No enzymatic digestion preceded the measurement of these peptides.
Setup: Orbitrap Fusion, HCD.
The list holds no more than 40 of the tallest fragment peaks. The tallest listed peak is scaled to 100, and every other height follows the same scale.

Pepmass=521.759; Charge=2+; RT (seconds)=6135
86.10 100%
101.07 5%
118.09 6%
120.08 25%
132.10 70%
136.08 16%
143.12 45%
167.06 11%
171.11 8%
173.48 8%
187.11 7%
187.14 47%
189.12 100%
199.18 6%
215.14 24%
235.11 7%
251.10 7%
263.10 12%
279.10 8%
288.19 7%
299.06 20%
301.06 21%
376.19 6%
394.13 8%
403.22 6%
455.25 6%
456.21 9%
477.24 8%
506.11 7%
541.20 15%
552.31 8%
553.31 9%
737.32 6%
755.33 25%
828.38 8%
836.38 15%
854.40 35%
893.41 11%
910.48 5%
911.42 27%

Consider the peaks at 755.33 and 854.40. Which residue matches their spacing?
The residue mass of valine (V) is 99.07, which matches the gap of 99.07.

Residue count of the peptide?
Its length is 9 residues.

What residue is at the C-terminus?
The residue is leucine or isoleucine (L/I).

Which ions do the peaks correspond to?
y1 +L 132.10 | y2 +G 189.12 | y3 +V 288.19 | y4 +D 403.22 | y7 +FDY 828.38 | b2 +TL 215.14 | b4 +FD 477.24 | b6 +YD 755.33 | b7 +V 854.40 | b8 +G 911.42 | y2-H2O 171.11 | b6-H2O 737.32 | b7-H2O 836.38 | b8-H2O 893.41 | a2 187.14 | int FD-CO 235.11 | int DY-CO 251.10 | int FD 263.10 | int DY 279.10 | int LFD 376.19 | int DYD 394.13 | int FDYD 541.20 | imm L/I 86.10 | imm F 120.08 | imm Y 136.08

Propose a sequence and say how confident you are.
{"TLFDYDVGL": 0.99}